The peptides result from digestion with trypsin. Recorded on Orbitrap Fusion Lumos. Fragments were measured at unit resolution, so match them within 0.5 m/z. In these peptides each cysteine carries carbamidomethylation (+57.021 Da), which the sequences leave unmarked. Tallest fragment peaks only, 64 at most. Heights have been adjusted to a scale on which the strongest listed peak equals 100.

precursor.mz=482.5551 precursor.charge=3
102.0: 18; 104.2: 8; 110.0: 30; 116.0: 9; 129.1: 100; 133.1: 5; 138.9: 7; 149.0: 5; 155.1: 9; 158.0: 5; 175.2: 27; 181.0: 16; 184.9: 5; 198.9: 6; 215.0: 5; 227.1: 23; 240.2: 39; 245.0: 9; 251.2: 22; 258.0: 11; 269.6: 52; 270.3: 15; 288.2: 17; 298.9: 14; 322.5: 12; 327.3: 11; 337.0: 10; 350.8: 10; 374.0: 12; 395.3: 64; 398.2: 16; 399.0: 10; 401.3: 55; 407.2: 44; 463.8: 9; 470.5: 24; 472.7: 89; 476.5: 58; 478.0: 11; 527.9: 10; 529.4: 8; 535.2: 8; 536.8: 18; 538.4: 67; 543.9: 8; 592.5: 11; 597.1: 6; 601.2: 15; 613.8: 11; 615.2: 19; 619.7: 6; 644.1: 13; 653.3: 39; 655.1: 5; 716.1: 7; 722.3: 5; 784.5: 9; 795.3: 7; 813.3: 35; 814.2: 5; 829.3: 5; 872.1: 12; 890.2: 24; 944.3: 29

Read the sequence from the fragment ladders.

The precursor at m/z 482.5551, charge 3+, has a neutral mass of 1444.643 Da.

From a start of water plus a proton (19.018), the y ions read from the C-terminal end:
y1 175.2: +156.2 = R
y2 288.2: +113.0 = L/I
y3 401.3: +113.1 = L/I
y4 538.4: +137.1 = H
y5 653.3: +114.9 = D
y6 813.3: +160.0 = C(+57.02)
y7 944.3: +131.0 = M
From the final y ion to the whole peptide (MH+): 501.4 = a gap that this step does not resolve

Series: b; read from: N-terminus; start: a proton (1.007):
b2 245.0: +244.0 = perhaps D + E, or F + P, or L/I + M, or M(+15.99) + P (order unknown)
b3 374.0: +129.0 = E

Between the cleavages of b 374.0 and y 944.3, by the precursor mass: 128.4 = K/Q

These singly charged ions give only part of the sequence: <gap 244.0>E(K/Q)MCDHLLR. Each L may be isoleucine.

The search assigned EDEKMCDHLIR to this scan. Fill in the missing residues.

244.0 = ED (calculated 244.070)
Its calculated mass is 1444.644 Da, and the precursor gives 1444.643.

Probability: 0.99
Assignments: y1 = 175.2, y2 = 288.2, y3 = 401.3, y4 = 538.4, y4++ = 269.6, y5 = 653.3, y5++ = 327.3, y6 = 813.3, y6++ = 407.2, y7 = 944.3, y7++ = 472.7, y8++ = 536.8, y9++ = 601.2, b2 = 245.0, b3 = 374.0, y1-NH3 = 158.0, y6-H2O = 795.3, y6-H2O++ = 398.2, y7-H2O++ = 463.8, b2-H2O = 227.1, b5-H2O = 615.2, b7-H2O = 890.2, a1 = 102.0, p-H2O+++ = 476.5, imm M = 104.2, imm H = 110.0, y6 iso1 = 814.2